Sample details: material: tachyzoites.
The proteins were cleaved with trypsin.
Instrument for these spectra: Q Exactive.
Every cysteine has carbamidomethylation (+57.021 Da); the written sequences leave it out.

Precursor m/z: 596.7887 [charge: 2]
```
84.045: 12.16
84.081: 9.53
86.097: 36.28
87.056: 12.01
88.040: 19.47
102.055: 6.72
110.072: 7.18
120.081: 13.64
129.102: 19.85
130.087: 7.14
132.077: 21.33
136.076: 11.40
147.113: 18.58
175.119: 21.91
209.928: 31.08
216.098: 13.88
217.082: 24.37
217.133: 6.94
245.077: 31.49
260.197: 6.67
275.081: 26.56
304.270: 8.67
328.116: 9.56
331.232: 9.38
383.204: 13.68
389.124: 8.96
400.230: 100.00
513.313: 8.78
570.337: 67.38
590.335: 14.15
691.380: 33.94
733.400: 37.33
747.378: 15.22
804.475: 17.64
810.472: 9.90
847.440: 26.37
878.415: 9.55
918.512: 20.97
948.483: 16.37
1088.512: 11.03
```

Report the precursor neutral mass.
The neutral mass is 1191.563 Da, from (m/z − 1.00728) × 2.

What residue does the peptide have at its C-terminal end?
The residue is lysine (K).

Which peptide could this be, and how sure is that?
1. NCNLTCVAIK (90%)

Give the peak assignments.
[(86.097, "Imm-L/I"), (691.380, "y6"), (275.081, "b2"), (918.512, "y8"), (129.102, "y1-H2O"), (147.113, "y1"), (590.335, "y5"), (87.056, "a1"), (84.081, "Imm-K-NH3"), (331.232, "y3"), (389.124, "b3"), (130.087, "y1-NH3"), (260.197, "y2")]

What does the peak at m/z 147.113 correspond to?
The peak at m/z 147.113 is y1: the last residue (K), charge 1+.

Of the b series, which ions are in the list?
b2 and b3.

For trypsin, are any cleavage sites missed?
Missed cleavages: none.